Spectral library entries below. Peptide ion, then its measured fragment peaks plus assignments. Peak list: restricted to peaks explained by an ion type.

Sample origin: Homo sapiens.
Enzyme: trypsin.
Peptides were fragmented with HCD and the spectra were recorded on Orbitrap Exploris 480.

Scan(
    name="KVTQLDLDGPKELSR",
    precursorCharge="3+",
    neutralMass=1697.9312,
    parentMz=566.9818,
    peak_mz=[786.441,393.726,736.389,230.113,901.471,1129.581,175.118,621.837,1242.666,504.276,677.354,507.781,1014.555,785.924,565.294,375.234,729.426,561.310,632.372,365.216,228.170,685.862,458.222,201.123],
    I=[100,88,75,68,47,45,38,37,36,34,31,26,25,23,21,21,19,18,18,16,15,15,14,14],
    label=["y7","y7(2+)","y13(2+)","internal-TQ","y8","y10","y1","y11(2+)","y11","y4","y12-17(2+)","y9(2+)","y9","y14(2+)","y10(2+)","y3","y6","precursor-17(3+)","y5","y6(2+)","b2","y12(2+)","internal-TQLD","internal-VT"]
)
Match probability: 0.99

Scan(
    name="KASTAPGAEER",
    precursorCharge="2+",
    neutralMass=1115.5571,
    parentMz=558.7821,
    peak_mz=[658.313,917.428,988.467,729.352,175.118,830.397,304.160,550.275,200.138,226.118,329.659,641.282,549.776],
    I=[100,81,68,34,31,26,21,17,17,17,11,10,10],
    label=["y6","y9","y10","y7","y1","y8","y2","precursor-17(2+)","b2","internal-APG","y6(2+)","y6-17","precursor-18(2+)"]
)
Match probability: 0.99

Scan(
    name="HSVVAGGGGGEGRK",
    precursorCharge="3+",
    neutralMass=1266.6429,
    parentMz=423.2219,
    peak_mz=[147.112,129.102,276.154,130.086,110.071,143.117,225.098,171.113,546.300,774.378,330.673,302.163,845.421,324.164,359.183],
    I=[100,37,29,29,7,5,2,2,2,2,2,2,2,2,1],
    label=["y1","y1-18","b6(2+)","y1-17","H immonium","internal-VA-28","b2","internal-VA","y5","y9","y7(2+)","y6(2+)","y10","b3","y8(2+)"]
)
Match probability: 0.99